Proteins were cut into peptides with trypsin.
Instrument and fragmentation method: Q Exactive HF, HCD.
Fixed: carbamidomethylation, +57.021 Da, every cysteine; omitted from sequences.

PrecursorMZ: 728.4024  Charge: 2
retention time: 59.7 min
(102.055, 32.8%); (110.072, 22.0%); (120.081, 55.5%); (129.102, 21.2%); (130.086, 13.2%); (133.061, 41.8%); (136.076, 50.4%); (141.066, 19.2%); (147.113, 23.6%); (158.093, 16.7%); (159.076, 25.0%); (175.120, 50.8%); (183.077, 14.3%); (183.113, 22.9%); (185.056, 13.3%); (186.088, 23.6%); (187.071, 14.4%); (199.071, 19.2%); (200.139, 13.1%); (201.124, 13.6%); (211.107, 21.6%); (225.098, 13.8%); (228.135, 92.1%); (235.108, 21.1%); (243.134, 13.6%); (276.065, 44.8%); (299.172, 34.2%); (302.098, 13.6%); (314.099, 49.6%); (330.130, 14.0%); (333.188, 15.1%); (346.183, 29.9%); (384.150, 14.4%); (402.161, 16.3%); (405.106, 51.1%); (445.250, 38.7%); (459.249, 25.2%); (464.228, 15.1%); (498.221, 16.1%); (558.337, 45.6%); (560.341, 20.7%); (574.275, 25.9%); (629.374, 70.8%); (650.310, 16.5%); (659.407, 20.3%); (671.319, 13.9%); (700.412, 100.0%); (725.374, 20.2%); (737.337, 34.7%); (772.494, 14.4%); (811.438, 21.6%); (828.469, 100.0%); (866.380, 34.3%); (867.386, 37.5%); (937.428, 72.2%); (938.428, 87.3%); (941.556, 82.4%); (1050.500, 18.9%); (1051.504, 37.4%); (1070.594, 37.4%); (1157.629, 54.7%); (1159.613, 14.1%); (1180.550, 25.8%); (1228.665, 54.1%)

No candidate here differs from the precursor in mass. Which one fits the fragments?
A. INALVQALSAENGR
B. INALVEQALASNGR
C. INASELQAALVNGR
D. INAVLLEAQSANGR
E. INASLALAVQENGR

Answer: C

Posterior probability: 99%
Explained peaks: {"175.120": "y1", "346.183": "y3", "445.250": "y4", "558.337": "y5", "629.374": "y6", "700.412": "y7", "828.469": "y8", "941.556": "y9", "1070.594": "y10", "1157.629": "y11", "1228.665": "y12", "228.135": "b2", "299.172": "b3", "158.093": "y1-NH3", "811.438": "y8-NH3", "211.107": "b2-NH3", "498.221": "b5-NH3", "200.139": "a2", "141.066": "int. AS-H2O", "159.076": "int. AS", "186.088": "int. NA", "243.134": "int. EL", "402.161": "int. NASE", "102.055": "imm E"}